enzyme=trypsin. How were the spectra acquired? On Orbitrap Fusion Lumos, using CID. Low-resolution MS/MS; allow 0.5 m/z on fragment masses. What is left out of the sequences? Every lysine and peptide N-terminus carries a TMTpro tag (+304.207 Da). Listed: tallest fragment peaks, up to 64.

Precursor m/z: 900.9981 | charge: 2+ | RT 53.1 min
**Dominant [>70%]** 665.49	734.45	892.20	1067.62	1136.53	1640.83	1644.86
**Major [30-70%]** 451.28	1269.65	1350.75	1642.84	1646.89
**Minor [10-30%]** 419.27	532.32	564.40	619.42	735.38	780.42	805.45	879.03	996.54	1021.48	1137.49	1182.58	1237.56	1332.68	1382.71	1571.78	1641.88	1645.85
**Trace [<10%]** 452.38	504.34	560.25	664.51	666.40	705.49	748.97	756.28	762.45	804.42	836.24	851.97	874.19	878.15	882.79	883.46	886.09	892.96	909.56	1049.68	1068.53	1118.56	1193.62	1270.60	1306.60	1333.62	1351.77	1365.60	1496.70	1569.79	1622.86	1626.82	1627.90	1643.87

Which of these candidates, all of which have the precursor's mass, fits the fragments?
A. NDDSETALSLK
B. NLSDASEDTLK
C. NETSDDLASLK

NLSDASEDTLK, listed as B. Matched b and y fragment ions: 6 for A, 20 for B and 6 for C.

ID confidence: confident, 99%
Annotated peaks: 1067.62 = y7 | 734.45 = b4 | 1136.53 = b8 | 665.49 = y3 | 892.20 = precursor-H2O++ | 451.28 = y1 | 1350.75 = b10 | 1269.65 = y9 | 1021.48 = b7 | 780.42 = y4 | 532.32 = b2 | 996.54 = y6 | 1182.58 = y8 | 419.27 = b1 | 619.42 = b3 | 1137.49 = b8 M+1 | 805.45 = b5 | 1332.68 = b10-H2O | 1382.71 = y10 | 564.40 = y2 | 1237.56 = b9 | 735.38 = b4 M+1 | 1068.53 = y7 M+1 | 1351.77 = b10 M+1 | 666.40 = y3 M+1 | 504.34 = a2 | 909.56 = y5 | 1270.60 = y9 M+1 | 762.45 = y4-H2O | 452.38 = y1 M+1 | 1049.68 = y7-H2O | 1118.56 = b8-H2O